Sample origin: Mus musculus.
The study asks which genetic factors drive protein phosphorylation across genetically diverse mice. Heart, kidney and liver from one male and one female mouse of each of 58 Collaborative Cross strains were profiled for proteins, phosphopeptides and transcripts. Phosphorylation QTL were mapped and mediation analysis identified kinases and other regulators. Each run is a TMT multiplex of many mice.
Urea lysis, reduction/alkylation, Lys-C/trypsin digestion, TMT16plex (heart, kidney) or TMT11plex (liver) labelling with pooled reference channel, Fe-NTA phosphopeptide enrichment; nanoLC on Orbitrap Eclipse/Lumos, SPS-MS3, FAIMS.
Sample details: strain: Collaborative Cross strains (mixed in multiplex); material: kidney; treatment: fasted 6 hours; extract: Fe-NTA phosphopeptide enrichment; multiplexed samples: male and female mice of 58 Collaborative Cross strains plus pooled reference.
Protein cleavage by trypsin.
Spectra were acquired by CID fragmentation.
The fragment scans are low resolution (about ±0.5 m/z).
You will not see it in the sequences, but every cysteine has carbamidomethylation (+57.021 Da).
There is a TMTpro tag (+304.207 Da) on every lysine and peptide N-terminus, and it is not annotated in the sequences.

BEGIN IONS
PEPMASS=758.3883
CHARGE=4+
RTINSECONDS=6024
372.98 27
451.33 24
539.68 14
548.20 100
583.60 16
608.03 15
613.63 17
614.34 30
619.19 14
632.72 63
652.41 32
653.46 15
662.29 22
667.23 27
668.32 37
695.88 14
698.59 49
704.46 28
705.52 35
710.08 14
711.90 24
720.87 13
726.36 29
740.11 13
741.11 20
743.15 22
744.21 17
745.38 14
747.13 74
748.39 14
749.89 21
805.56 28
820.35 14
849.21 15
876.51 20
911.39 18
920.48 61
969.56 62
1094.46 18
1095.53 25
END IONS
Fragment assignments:
- 372.98: y4^2
- 451.33: y1
- 632.72: y9^2
- 652.41: b3
- 653.46: b3 13C
- 747.13: y12^2
- 805.56: b12^2
- 820.35: b5
- 849.21: b13^2
- 911.39: y5
- 920.48: y15^2
- 1094.46: b7
ID: ISFPANCPDTMASAPIAAS[Phospho]PPVK
Probability correct: 0.98
Chemical formula: C119[13C]14H215N28[15N]4O41PS2 | Calculated mass: 3029.5253 Da | Precursor error: -0.4 ppm | Precursor neutral mass: 3029.524 Da